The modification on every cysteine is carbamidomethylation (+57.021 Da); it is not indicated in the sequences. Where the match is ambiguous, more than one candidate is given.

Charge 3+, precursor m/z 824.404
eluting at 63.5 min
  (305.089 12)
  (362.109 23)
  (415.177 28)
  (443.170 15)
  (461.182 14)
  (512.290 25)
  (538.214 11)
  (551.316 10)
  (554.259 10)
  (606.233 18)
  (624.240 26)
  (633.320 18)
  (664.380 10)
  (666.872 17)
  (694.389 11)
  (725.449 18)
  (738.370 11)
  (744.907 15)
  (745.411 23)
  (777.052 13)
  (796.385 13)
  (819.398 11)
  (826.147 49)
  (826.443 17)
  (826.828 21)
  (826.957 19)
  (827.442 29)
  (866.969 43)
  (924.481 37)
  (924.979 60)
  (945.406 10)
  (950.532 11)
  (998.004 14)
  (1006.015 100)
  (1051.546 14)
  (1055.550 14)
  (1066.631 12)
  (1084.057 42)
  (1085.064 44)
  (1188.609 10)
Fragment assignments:
b3: 305.089
b4: 362.109
b5-18: 443.170
b5: 461.182
y4: 512.290
b6-18: 606.233
b6: 624.240
y12(2+): 666.872
y16(2+): 866.969
y17(2+): 924.481
y17(2+) isotope: 924.979
y18(2+): 1006.015
y19(2+): 1055.550
y10: 1066.631
y20(2+): 1084.057
Best match: SGCGVYDGTEIHEASAILVHLSR (confidence 0.90)
Modified residues: only the fixed ones; Elemental formula: C105H167N31O36S; Calculated mass: 2470.1911 Da; Share of listed intensity explained: 51%; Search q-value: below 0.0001; Organism: Homo sapiens; Precursor neutral mass: 2470.190 Da; Termini: one end was not made by the enzyme; Residues the ladder does not order: S1-C3, G8-I11, H12-E13, A14-V19, H20-R23

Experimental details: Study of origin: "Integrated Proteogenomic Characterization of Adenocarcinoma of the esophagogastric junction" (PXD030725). The biological material was derived from Homo sapiens. The sample: material: esophagogastric junction tissue. Digest: trypsin. For these measurements the instrument was autoflex.